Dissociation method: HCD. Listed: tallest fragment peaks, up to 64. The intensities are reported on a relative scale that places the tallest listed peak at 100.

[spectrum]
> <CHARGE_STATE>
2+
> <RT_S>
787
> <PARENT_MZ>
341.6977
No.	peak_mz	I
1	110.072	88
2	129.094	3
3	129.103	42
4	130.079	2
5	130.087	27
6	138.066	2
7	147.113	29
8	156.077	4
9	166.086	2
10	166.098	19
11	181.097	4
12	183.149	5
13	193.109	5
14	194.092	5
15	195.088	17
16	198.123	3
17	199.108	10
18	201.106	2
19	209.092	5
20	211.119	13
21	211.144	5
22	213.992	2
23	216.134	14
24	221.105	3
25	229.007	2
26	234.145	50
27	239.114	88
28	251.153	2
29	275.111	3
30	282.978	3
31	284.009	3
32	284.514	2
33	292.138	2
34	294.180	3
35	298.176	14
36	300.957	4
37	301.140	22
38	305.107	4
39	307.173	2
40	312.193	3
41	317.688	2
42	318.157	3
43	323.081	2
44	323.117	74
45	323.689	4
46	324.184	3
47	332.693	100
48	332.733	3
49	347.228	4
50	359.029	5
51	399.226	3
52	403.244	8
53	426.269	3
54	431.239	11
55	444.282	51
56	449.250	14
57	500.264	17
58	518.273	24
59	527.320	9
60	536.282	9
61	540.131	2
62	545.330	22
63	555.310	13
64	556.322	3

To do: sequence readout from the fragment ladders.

The precursor ion at m/z 341.6977 carries charge 2+, so its neutral mass is 681.381 Da.

y ions: C-terminus first, starting mass water plus a proton (19.018):
y1 147.113: +128.095 = K
y2 234.145: +87.032 = S
y3 347.228: +113.083 = L/I
y4 444.282: +97.054 = P
y5 545.330: +101.048 = T
Gap from the last y ion to MH+: 137.06 = H

b fragments, read from the N-terminus, starting with one proton (1.007):
b2 239.114: +238.107 = a mass that would fit H + T
b4 449.250: +210.136 = a mass that would fit L/I + P
b5 536.282: +87.032 = S
MH+ - H2O - last b ion: 128.10 = K

Sequence matched: HTPLSK (theoretical mass 681.381 Da). The masses do not tell L from I, so that choice is not read from the ladders.

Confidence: 0.98
Identified fragments: Imm-H at 110.072 | y1-H2O at 129.103 | y1-NH3 at 130.087 | y1 at 147.113 | int(TP-H2O) at 181.097 | int(PL-CO) at 183.149 | int(TP) at 199.108 | a2 at 211.119 | int(PL) at 211.144 | y2-H2O at 216.134 | b2-H2O at 221.105 | y2 at 234.145 | b2 at 239.114 | int(TPL-H2O) at 294.180 | int(PLS) at 298.176 | int(TPL) at 312.193 | b3-H2O at 318.157 | precursor-H2O 2+ at 332.693 | y3 at 347.228 | int(TPLS) at 399.226 | y4-H2O at 426.269 | b4-H2O at 431.239 | y4 at 444.282 | b4 at 449.250 | b5-H2O at 518.273 | y5-H2O at 527.320 | b5 at 536.282 | y5 at 545.330